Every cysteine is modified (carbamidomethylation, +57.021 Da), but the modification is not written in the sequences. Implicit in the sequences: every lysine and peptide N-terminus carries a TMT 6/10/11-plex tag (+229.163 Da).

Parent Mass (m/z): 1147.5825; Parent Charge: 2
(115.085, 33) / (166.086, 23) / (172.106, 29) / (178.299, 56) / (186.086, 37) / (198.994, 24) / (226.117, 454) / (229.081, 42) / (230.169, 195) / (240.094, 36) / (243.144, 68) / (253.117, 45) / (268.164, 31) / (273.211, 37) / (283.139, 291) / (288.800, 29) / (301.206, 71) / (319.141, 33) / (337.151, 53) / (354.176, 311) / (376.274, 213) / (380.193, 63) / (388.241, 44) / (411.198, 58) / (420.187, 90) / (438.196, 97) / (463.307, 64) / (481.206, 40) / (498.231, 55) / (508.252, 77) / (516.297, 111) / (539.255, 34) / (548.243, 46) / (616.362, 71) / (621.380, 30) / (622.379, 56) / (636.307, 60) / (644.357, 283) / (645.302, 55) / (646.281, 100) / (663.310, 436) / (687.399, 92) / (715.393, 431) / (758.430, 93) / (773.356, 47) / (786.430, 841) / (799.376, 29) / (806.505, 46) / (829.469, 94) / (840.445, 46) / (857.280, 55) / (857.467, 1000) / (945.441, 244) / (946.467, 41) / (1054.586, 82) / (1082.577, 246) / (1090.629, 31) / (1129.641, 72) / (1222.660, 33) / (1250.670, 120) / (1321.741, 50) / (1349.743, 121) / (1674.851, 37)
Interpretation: ASQQAAAPQPAVPGQPQQGSF
P(correct): 90%
Modifications: only the fixed ones | Mass error: -6.5 ppm | From protein: Zinc finger CCCH domain-containing protein 18 (Zc3h18, Q0P678) | Position in protein: 786-806 | Observed mass: 2293.150 Da
Identified fragments:
166.09 → y1
186.09 → int GQ
226.12 → int PQ
230.17 → whole tag
253.12 → y2
268.16 → int PAV
273.21 → a1
283.14 → int PGQ
301.21 → b1
354.18 → int QPQ
380.19 → int PGQP
388.24 → b2
411.20 → int GQPQ
420.19 → y4-H2O
438.20 → y4
498.23 → int PQQGS
508.25 → int PGQPQ
516.30 → b3
548.24 → y5-H2O
616.36 → a4
636.31 → int PGQPQQ
644.36 → b4
645.30 → y6-H2O
646.28 → y6-NH3
663.31 → y6
687.40 → a5
715.39 → b5
758.43 → a6
773.36 → y7-H2O
786.43 → b6
829.47 → a7
840.45 → b7-NH3
857.47 → b7
945.44 → y9
1054.59 → a9
1082.58 → b9
1250.67 → b11
1321.74 → a12
1349.74 → b12

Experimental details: The study covers Homo sapiens and Mus musculus. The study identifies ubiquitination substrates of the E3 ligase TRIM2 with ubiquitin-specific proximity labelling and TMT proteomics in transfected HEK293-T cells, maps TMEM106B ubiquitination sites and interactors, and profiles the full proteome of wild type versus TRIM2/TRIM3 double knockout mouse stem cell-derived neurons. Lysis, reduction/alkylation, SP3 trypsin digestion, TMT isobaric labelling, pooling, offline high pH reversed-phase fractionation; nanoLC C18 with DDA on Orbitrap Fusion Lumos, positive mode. Digest: trypsin. Peptides were fragmented with HCD.